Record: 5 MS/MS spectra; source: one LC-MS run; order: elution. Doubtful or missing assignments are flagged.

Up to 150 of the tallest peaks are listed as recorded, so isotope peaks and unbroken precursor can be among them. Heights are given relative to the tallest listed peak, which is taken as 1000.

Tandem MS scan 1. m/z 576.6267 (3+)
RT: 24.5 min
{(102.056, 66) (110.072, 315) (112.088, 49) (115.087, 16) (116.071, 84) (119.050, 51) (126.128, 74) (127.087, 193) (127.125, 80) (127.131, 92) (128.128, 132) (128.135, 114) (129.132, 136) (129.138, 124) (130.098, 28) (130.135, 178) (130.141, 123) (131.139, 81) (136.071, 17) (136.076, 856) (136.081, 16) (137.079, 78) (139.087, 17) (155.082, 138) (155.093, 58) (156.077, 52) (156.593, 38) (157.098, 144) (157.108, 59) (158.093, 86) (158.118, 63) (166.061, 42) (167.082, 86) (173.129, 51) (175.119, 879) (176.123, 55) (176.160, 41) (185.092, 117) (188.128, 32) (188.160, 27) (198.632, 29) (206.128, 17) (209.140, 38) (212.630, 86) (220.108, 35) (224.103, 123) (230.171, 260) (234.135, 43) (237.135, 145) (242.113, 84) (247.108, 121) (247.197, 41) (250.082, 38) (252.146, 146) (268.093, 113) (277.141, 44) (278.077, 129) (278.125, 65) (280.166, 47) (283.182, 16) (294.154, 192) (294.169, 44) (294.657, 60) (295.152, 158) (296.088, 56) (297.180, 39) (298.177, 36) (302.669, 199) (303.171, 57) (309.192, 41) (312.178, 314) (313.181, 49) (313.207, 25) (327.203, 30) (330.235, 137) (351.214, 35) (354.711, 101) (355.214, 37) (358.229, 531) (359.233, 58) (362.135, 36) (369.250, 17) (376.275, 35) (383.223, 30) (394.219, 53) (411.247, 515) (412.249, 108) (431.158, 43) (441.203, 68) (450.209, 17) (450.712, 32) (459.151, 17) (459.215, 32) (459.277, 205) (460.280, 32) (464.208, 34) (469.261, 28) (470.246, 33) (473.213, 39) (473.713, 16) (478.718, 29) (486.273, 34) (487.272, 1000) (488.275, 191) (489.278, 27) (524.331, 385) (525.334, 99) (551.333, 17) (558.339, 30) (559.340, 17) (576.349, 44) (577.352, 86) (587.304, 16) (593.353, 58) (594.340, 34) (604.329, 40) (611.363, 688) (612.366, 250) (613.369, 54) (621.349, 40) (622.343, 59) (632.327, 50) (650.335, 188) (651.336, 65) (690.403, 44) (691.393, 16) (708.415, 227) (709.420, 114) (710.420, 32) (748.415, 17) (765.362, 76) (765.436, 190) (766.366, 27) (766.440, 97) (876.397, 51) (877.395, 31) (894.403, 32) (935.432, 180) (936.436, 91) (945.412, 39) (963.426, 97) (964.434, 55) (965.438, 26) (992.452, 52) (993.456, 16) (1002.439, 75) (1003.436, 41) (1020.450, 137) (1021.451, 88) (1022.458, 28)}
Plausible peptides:
1. [TMT6plex]-QEYDES[Dehydrated]GPSIVHR (favoured)
2. [TMT6plex]-QEYDE[Dehydrated]SGPSIVHR (outside chance)
Assignments, taking the likeliest candidate:
102.056 → E immonium
110.072 → H immonium
112.088 → R-17 immonium
126.128 → reporter ion
127.087 → int(GP-28)
127.125 → reporter ion
127.131 → reporter ion
128.128 → reporter ion
128.135 → reporter ion
129.132 → reporter ion
129.138 → reporter ion
130.135 → reporter ion
130.141 → reporter ion
131.139 → reporter ion
136.076 → Y immonium
137.079 → Y immonium 13C
155.082 → int(GP)
156.593 → y2^2+
157.098 → int(PS-28)
157.108 → y1-18
158.093 → y1-17
167.082 → int(PS-18)
175.119 → y1
176.123 → y1 13C
185.092 → int(PS)
206.128 → y3^2+
209.140 → int(VH-28)
224.103 → int(S[Dehydrated]GP)
230.171 → whole tag
237.135 → int(VH)
242.113 → int(GPS)
280.166 → int(PSI-18)
294.169 → y2-18
295.152 → y2-17
297.180 → y5-18^2+
298.177 → int(PSI)
312.178 → y2
313.181 → y2 13C
330.235 → a1
354.711 → y6^2+
355.214 → y6^2+ 13C
358.229 → b1
359.233 → b1 13C
383.223 → y7^2+
394.219 → y3-17
411.247 → y3
412.249 → y3 13C
459.277 → a2
460.280 → a2 13C
469.261 → b2-18
470.246 → b2-17
487.272 → b2
488.275 → b2 13C
489.278 → b2 13C2
524.331 → y4
525.334 → y4 13C
593.353 → y5-18
594.340 → y5-17
611.363 → y5
612.366 → y5 13C
613.369 → y5 13C2
622.343 → a3
632.327 → b3-18
650.335 → b3
651.336 → b3 13C
690.403 → y6-18
691.393 → y6-17
708.415 → y6
709.420 → y6 13C
710.420 → y6 13C2
748.415 → y7-17
765.362 → b4
765.436 → y7
766.366 → b4 13C
766.440 → y7 13C
876.397 → b5-18
877.395 → b5-18 13C
894.403 → b5
935.432 → a6
936.436 → a6 13C
945.412 → b6-18
963.426 → b6
964.434 → b6 13C
965.438 → b6 13C2
992.452 → a7
993.456 → a7 13C
1002.439 → b7-18
1003.436 → b7-18 13C
1020.450 → b7
1021.451 → b7 13C
1022.458 → b7 13C2

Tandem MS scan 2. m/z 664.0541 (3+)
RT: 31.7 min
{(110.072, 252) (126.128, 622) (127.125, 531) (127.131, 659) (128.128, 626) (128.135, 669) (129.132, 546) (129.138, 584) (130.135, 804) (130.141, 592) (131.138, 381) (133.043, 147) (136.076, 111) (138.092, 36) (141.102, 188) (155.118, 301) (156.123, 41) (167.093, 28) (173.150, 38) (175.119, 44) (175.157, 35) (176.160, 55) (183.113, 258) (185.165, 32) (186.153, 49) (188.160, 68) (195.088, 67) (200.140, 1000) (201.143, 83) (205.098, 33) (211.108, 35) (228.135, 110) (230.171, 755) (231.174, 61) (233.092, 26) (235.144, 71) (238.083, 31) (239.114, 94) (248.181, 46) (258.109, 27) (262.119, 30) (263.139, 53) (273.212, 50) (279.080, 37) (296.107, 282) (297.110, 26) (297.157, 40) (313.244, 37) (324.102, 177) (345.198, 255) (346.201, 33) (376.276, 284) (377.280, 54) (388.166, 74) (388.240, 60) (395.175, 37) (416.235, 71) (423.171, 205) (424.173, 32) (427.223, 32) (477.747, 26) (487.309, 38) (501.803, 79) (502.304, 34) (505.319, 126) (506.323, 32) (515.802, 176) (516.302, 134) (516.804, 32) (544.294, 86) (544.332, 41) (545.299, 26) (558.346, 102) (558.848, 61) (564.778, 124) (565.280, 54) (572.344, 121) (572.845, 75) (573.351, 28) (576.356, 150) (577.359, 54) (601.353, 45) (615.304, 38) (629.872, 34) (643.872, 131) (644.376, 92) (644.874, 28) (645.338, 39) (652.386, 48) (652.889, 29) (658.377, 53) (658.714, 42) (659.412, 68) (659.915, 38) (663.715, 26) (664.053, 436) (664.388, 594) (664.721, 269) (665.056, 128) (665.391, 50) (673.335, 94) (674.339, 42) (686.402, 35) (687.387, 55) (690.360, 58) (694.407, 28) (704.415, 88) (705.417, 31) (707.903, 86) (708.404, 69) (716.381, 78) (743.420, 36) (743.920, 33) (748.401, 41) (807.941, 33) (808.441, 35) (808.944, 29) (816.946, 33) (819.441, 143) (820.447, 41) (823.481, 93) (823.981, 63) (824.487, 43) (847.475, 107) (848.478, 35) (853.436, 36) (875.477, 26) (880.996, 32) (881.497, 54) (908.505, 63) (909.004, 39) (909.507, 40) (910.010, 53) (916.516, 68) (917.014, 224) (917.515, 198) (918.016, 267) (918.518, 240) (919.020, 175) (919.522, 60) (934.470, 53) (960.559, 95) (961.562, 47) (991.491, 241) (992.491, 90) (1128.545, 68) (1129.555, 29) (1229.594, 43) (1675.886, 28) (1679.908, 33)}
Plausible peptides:
1. [TMT6plex]-DAQEK[TMT6plex]LE[Methyl]QAEK[TMT6plex] (probable)
PTMs: a TMT 6/10/11-plex tag on the N-terminus, a TMT 6/10/11-plex tag on K5, methylation on E7 and a TMT 6/10/11-plex tag on K11; From protein: Tropomyosin beta chain (Tpm2, P58774); Position in protein: 66-76
Assignments:
126.128 → reporter ion
127.125 → reporter ion
127.131 → reporter ion
128.128 → reporter ion
128.135 → reporter ion
129.132 → reporter ion
129.138 → reporter ion
130.135 → reporter ion
130.141 → reporter ion
131.138 → reporter ion
230.171 → whole tag
231.174 → whole tag 13C
345.198 → b1
346.201 → b1 13C
376.276 → y1
377.280 → y1 13C
388.240 → a2
416.235 → b2
487.309 → y2-18
505.319 → y2
506.323 → y2 13C
515.802 → b5^2+
516.302 → b5^2+ 13C
516.804 → b5^2+ 13C2
544.294 → b3
545.299 → b3 13C
558.346 → y3-18
572.344 → b6^2+
572.845 → b6^2+ 13C
573.351 → b6^2+ 13C2
576.356 → y3
577.359 → y3 13C
643.872 → b7^2+
644.376 → b7^2+ 13C
644.874 → b7^2+ 13C2
645.338 → a4
658.377 → precursor-17^3+
658.714 → precursor-17^3+ 13C
659.412 → y7^2+
659.915 → y7^2+ 13C
664.053 → precursor^3+
664.388 → precursor^3+ 13C
664.721 → precursor^3+ 13C2
665.056 → precursor^3+ 13C3
673.335 → b4
674.339 → b4 13C
686.402 → y4-18
687.387 → y4-17
704.415 → y4
705.417 → y4 13C
707.903 → b8^2+
708.404 → b8^2+ 13C
743.420 → b9^2+
743.920 → b9^2+ 13C
807.941 → b10^2+
808.441 → b10^2+ 13C
808.944 → b10^2+ 13C2
823.481 → y10^2+
823.981 → y10^2+ 13C
824.487 → y10^2+ 13C2
847.475 → y5
848.478 → y5 13C
960.559 → y6
961.562 → y6 13C

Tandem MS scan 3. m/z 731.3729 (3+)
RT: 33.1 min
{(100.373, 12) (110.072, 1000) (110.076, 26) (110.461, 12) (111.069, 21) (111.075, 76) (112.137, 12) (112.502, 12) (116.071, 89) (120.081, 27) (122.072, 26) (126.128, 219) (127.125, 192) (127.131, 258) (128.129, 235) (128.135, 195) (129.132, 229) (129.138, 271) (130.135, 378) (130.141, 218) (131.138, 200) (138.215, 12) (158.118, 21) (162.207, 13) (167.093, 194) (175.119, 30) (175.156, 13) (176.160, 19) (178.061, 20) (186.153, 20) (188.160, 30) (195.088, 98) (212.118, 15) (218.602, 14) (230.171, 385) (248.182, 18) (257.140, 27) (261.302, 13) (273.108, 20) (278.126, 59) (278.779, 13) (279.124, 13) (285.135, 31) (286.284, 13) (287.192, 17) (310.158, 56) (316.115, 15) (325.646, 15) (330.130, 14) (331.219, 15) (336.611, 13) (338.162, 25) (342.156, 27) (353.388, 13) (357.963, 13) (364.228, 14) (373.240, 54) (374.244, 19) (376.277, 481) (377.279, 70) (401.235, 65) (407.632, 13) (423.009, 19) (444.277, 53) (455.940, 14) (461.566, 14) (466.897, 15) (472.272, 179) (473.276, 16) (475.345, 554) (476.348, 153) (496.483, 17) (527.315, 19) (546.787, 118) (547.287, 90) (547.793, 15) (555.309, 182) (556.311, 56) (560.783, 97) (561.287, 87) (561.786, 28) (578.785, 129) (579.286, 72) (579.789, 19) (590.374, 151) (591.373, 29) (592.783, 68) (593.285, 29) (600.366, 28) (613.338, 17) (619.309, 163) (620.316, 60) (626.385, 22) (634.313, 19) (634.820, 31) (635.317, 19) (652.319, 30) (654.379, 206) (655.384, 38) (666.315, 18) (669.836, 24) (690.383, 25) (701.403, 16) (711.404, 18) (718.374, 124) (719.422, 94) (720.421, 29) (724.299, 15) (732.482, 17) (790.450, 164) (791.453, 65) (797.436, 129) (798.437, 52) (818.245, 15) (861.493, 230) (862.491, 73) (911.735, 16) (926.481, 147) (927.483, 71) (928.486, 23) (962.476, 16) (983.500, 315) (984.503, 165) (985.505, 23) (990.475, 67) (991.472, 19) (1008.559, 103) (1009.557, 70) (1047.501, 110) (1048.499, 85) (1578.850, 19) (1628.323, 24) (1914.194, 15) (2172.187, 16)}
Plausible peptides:
1. [TMT6plex]-GNAM[Oxidation]VE[Methyl]EGHFAAEDVK[TMT6plex] (uncertain)
2. [TMT6plex]-GNAM[Oxidation]VEE[Methyl]GHFAAEDVK[TMT6plex] (uncertain)
From protein: Spectrin alpha chain, non-erythrocytic 1 (Sptan1, P16546); Position in protein: 847-862
Assignments, taking the likeliest candidate:
110.072 → H immonium
120.081 → F immonium
126.128 → reporter ion
127.125 → reporter ion
127.131 → reporter ion
128.129 → reporter ion
128.135 → reporter ion
129.132 → reporter ion
129.138 → reporter ion
130.135 → reporter ion
130.141 → reporter ion
131.138 → reporter ion
167.093 → int(GH-28)
195.088 → int(GH)
230.171 → whole tag
257.140 → int(HF-28)
273.108 → int(E[Methyl]E)
285.135 → int(HF)
287.192 → b1
316.115 → int(AED)
330.130 → int(E[Methyl]EG)
342.156 → int(GHF)
373.240 → a2
374.244 → a2 13C
376.277 → y1
377.279 → y1 13C
401.235 → b2
444.277 → a3
472.272 → b3
473.276 → b3 13C
475.345 → y2
476.348 → y2 13C
555.309 → b4-64
556.311 → b4-64 13C
590.374 → y3
591.373 → y3 13C
592.783 → b9^2+
593.285 → b9^2+ 13C
619.309 → b4
620.316 → b4 13C
654.379 → b5-64
655.384 → b5-64 13C
666.315 → b10^2+
690.383 → a5
701.403 → y4-18
718.374 → b5
719.422 → y4
720.421 → y4 13C
790.450 → y5
791.453 → y5 13C
797.436 → b6-64
798.437 → b6-64 13C
861.493 → y6
862.491 → y6 13C
926.481 → b7-64
927.483 → b7-64 13C
928.486 → b7-64 13C2
983.500 → b8-64
984.503 → b8-64 13C
985.505 → b8-64 13C2
990.475 → b7
991.472 → b7 13C
1008.559 → y7
1009.557 → y7 13C
1047.501 → b8
1048.499 → b8 13C

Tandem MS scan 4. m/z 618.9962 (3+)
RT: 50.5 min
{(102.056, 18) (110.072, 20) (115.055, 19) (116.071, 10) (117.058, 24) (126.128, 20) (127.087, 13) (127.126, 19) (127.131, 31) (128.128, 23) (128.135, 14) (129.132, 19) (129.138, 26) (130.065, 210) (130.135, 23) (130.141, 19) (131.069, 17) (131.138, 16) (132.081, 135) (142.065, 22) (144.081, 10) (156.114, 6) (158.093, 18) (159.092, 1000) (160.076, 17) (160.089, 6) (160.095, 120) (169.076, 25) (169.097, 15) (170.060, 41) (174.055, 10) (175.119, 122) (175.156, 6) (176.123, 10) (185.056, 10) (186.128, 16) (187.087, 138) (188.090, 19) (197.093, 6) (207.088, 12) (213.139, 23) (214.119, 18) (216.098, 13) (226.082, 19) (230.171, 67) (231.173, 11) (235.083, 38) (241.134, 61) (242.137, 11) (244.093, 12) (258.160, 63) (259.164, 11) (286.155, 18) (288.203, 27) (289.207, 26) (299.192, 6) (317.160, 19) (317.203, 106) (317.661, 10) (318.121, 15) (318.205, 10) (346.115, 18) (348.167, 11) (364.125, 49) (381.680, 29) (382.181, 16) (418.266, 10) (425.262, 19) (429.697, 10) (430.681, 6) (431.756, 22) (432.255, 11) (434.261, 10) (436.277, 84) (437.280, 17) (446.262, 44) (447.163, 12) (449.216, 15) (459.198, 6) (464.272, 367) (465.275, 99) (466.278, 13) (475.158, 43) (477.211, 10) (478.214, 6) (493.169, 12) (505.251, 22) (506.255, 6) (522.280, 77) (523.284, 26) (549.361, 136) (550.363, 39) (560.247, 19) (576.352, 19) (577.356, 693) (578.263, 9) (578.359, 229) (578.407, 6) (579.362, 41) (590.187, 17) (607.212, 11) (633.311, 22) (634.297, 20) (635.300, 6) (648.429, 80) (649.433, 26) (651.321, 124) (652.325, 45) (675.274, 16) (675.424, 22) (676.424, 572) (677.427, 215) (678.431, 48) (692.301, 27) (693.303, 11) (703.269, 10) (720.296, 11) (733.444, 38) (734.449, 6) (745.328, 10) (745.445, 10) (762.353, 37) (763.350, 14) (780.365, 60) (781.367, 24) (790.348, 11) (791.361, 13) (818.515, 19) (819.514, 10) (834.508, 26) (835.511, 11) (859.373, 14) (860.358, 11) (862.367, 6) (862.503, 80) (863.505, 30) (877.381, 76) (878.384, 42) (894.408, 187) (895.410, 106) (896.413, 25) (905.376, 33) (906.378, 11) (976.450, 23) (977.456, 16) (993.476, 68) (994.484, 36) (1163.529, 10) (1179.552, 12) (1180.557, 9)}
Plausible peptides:
1. [TMT6plex]-SFLVWVNEED[Dehydrated]HLR (probable)
PTMs: a TMT 6/10/11-plex tag on the N-terminus and dehydration on D10; From protein: Creatine kinase M-type (Ckm, P07310); Position in protein: 224-236
Assignments:
102.056 → E immonium
110.072 → H immonium
126.128 → reporter ion
127.126 → reporter ion
127.131 → reporter ion
128.128 → reporter ion
128.135 → reporter ion
129.132 → reporter ion
129.138 → reporter ion
130.135 → reporter ion
130.141 → reporter ion
131.138 → reporter ion
158.093 → y1-17
159.092 → W immonium
160.095 → W immonium 13C
175.119 → y1
176.123 → y1 13C
207.088 → int(D[Dehydrated]H-28)
214.119 → int(VN)
216.098 → int(NE-28)
226.082 → int(NE-18)
230.171 → whole tag
231.173 → whole tag 13C
235.083 → int(D[Dehydrated]H)
244.093 → int(NE)
258.160 → int(VW-28)
259.164 → int(VW-28) 13C
286.155 → int(VW)
288.203 → y2
317.160 → y5-18^2+
317.203 → b1
317.661 → y5-18^2+ 13C
318.205 → b1 13C
346.115 → int(ED[Dehydrated]H-18)
348.167 → int(D[Dehydrated]HL)
364.125 → int(ED[Dehydrated]H)
381.680 → y6-18^2+
382.181 → y6-18^2+ 13C
425.262 → y3
436.277 → a2
437.280 → a2 13C
446.262 → b2-18
464.272 → b2
465.275 → b2 13C
466.278 → b2 13C2
477.211 → int(ED[Dehydrated]HL)
478.214 → int(ED[Dehydrated]HL) 13C
493.169 → int(EED[Dehydrated]H)
505.251 → y4-17
506.255 → y4-17 13C
522.280 → y4
523.284 → y4 13C
549.361 → a3
550.363 → a3 13C
577.356 → b3
578.359 → b3 13C
579.362 → b3 13C2
633.311 → y5-18
634.297 → y5-17
635.300 → y5-17 13C
648.429 → a4
649.433 → a4 13C
651.321 → y5
652.325 → y5 13C
676.424 → b4
677.427 → b4 13C
678.431 → b4 13C2
762.353 → y6-18
763.350 → y6-18 13C
780.365 → y6
781.367 → y6 13C
834.508 → a5
835.511 → a5 13C
862.503 → b5
863.505 → b5 13C
877.381 → y7-17
878.384 → y7-17 13C
894.408 → y7
895.410 → y7 13C
896.413 → y7 13C2
976.450 → y8-17
977.456 → y8-17 13C
993.476 → y8
994.484 → y8 13C
1179.552 → y9
1180.557 → y9 13C

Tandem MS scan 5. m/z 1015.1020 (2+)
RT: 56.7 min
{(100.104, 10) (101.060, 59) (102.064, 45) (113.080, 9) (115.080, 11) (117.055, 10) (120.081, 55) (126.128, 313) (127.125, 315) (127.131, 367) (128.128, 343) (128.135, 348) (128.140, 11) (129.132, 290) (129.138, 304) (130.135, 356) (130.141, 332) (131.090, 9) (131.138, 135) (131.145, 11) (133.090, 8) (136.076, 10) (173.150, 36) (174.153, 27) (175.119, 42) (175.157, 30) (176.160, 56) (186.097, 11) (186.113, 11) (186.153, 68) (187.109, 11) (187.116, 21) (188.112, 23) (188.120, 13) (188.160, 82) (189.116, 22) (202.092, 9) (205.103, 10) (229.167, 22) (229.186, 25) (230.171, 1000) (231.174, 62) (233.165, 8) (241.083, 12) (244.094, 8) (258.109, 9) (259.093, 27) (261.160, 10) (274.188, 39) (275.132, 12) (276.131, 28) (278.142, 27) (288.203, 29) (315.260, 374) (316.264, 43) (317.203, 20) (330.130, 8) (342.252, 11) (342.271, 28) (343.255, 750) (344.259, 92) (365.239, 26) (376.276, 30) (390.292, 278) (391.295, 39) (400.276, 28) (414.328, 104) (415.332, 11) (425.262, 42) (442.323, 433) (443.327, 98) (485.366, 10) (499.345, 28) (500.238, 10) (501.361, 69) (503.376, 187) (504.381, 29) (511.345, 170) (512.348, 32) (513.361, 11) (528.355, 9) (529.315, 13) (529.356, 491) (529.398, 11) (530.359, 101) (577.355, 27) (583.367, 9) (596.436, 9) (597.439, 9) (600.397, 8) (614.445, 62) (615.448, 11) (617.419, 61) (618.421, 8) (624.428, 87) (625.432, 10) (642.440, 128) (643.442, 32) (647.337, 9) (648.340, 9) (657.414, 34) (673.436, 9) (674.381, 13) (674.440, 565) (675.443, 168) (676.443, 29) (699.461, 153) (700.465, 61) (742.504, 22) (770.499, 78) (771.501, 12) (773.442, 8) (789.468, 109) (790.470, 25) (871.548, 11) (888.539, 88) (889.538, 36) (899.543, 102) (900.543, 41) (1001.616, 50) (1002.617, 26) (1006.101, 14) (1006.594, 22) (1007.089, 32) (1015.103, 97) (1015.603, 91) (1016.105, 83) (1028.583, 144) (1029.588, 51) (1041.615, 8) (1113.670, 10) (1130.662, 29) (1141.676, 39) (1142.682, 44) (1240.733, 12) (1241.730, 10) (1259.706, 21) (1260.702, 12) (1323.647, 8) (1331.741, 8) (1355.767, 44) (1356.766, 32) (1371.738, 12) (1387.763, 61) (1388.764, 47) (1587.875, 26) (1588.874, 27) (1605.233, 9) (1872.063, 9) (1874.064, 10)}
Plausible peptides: not identified

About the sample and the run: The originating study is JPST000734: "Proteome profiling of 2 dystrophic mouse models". The sample comes from Mus musculus. Sample details: strain: C57BL/6 background; material: tibialis anterior muscle; health: mixed: healthy and Duchenne muscular dystrophy models; time: 80 weeks of age; multiplexed genotypes: wild type, mdx, mdx52 (3 mice each); fraction: IEF fraction 62. Protease used: trypsin. The instrument in this experiment was Q Exactive; ions were fragmented by HCD.